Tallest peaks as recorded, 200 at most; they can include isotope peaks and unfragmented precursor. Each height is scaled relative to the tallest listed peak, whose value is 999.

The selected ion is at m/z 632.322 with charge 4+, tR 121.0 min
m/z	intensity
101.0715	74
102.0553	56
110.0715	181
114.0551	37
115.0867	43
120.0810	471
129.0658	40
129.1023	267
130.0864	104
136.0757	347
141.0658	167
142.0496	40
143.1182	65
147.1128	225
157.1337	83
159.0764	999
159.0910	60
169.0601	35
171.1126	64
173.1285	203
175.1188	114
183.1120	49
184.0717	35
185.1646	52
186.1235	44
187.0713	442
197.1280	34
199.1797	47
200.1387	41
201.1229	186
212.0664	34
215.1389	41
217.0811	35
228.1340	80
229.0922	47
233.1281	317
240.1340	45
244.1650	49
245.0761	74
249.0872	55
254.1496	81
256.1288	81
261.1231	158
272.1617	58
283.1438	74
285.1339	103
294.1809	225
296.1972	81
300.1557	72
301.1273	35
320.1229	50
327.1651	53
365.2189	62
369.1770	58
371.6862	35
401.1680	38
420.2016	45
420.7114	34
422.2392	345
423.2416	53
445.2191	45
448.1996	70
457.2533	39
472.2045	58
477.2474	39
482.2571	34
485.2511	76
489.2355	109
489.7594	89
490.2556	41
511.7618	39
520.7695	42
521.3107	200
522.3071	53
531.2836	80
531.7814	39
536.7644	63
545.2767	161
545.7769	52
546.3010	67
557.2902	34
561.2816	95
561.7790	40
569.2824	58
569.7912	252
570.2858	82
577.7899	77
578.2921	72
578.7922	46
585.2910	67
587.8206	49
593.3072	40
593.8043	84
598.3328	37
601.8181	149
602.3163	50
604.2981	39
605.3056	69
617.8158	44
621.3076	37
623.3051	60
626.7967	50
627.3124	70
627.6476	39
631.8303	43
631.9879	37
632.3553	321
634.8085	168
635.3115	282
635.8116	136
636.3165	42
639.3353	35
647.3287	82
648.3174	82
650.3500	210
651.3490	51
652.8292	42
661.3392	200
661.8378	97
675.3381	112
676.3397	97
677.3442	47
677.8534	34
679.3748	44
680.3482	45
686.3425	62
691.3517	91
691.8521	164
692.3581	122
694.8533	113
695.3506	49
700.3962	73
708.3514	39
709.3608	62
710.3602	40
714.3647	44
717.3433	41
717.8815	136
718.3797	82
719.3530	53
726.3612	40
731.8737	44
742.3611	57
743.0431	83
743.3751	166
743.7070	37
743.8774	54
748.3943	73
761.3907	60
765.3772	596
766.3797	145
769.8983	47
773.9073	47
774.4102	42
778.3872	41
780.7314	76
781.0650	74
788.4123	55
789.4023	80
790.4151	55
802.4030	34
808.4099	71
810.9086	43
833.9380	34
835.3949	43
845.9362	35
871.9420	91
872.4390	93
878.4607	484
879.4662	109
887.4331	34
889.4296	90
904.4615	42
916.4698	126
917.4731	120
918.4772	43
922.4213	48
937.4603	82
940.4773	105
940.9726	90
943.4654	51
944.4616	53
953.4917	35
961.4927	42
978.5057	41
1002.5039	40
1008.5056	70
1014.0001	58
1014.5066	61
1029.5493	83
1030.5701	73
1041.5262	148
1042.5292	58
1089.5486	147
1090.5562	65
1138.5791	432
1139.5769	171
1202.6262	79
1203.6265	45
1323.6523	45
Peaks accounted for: y1 +K = 147.11; y2 +F = 294.18; y3 +A = 365.22; y3++ = 183.11; y4 +G = 422.24; y5 +V = 521.31; y6 +E = 650.35; y7 +D = 765.38; y8 +I = 878.46; y9 +Y = 1041.53; y10 +P = 1138.58; y10++ = 569.79; y12 +GQ = 1323.65; y15++ +YAK[+57.0215] = 871.94; y16++ +H = 940.48; y16+++ = 627.31; y17++ +F = 1014.00; y19+++ +SI = 743.04; y20+++ +I = 780.73; b2 +DA = 187.07; b3 +I = 300.16; b12++ = 694.85; b13++ +P = 743.38; y1-H2O = 129.10; y1-NH3 = 130.09; y10-NH3++ = 561.28; b2-H2O = 169.06; b4-H2O = 369.18; b5-H2O = 482.26; b10-H2O++ = 593.31; b10-NH3++ = 593.80; b12-NH3++ = 686.34; a2 = 159.08; a3 = 272.16; int GA = 129.07; int IS-CO = 173.13; int IS = 201.12; int DE-CO = 217.08; int VGA = 228.13; int PY-CO = 233.13; int DE = 245.08; int PY = 261.12; int FH = 285.13; int HY = 301.13; int DEVG = 401.17; int FHY = 448.20; int YAK[+57.0215]G = 477.25; int SIFH = 485.25; int PYID = 489.24; int PYIDEV = 717.34; imm Q = 101.07; imm E = 102.06; imm H = 110.07; imm F = 120.08; imm Y = 136.08; y4 isotope = 423.24; y10-NH3++ isotope = 561.78; y16+++ isotope = 627.65; y6 isotope = 651.35; b12++ isotope = 695.35; b13++ isotope = 743.88; y7 isotope = 766.38; y20+++ isotope = 781.07; y15++ isotope = 872.44; y8 isotope = 879.47; y16++ isotope = 940.97; y17++ isotope = 1014.51; y9 isotope = 1042.53; y10 isotope = 1139.58
Peptide call: DAISIFHYAK[+57.0215]GQPYIDEVGAFK - 0.60; or DAISIFH[+57.0215]YAKGQPYIDEVGAFK - 0.05; or anything else - 0.35

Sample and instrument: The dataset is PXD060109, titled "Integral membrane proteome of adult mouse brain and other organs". Species: Mus musculus. Experimental condition: genotype: wild type; material: skeletal muscle; extract: integral membrane fraction (carbonate-extracted); time: adult. Proteolysis was carried out with trypsin.